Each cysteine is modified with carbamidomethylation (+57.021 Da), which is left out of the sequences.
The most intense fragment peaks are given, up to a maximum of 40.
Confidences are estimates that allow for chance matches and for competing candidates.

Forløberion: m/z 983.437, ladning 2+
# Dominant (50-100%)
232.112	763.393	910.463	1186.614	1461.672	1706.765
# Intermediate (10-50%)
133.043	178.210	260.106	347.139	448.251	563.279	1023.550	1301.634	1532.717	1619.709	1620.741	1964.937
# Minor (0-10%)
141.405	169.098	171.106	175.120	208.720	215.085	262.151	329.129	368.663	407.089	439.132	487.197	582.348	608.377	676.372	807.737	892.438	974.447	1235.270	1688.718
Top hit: CVSSACDYLFSIDSVSR
Estimated probability: 0.99
Lower-ranked matches: none found
Modifications: only the fixed ones
Elemental formula: C82H128N22O30S2
Matched intensity: 84%
Bond coverage: 14 of 16
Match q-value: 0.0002
Peak assignments: y1 +R 175.120, y2 +S 262.151, y4 +SV 448.251, y5 +D 563.279, y6 +I 676.372, y7 +S 763.393, y8 +F 910.463, y9 +L 1023.550, y10 +Y 1186.614, y11 +D 1301.634, y12 +C 1461.672, y13 +A 1532.717, y15 +SS 1706.765, b2 +CV 260.106, b3 +S 347.139, b3-H2O 329.129, b5-H2O 487.197, a1 133.043, a2 232.112, parent-H2O++ 974.447, int CDY 439.132

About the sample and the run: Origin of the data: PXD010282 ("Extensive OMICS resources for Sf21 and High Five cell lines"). The study's record names Spodoptera frugiperda and Trichoplusia ni. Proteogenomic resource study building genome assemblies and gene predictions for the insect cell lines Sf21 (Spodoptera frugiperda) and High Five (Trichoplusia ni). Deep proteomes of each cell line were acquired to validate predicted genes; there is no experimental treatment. Sample conditions: strain: High Five; material: cells; extract: tryptic peptides, high pH reversed-phase prefractionated; method: MaxQuant Andromeda peak list, HCD FTMS. The digestion used trypsin. Fragment m/z values are singly charged equivalents where a charge could be assigned, and as recorded otherwise.